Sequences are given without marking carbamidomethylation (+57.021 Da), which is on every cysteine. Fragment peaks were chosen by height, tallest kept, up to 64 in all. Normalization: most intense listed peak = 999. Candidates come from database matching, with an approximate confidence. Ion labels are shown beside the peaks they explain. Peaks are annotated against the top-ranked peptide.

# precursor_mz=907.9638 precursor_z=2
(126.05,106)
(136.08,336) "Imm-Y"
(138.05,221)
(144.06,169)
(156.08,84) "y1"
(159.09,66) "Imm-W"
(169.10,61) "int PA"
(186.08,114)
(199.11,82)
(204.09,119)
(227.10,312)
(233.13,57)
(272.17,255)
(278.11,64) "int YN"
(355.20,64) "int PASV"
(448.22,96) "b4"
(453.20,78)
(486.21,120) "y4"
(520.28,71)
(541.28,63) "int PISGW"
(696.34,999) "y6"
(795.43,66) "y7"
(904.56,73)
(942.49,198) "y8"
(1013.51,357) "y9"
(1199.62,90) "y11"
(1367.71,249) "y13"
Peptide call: IGYNPASVAFVPISGWH - near certain, 99%
Modified residues: none
Chemical formula: C87H123N21O22
Theoretical neutral mass: 1813.9152 Da
Precursor error: -1.2 ppm
Intensity explained: 64%
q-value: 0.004
Observed mass: 1813.913 Da
Peptide ends: one end was not made by the enzyme

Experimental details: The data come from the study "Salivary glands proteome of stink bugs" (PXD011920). Conditions of this sample: material: salivary glands (mature females); extract: soluble protein, trypsin digest. The digestion used trypsin. Recorded on Q Exactive Plus.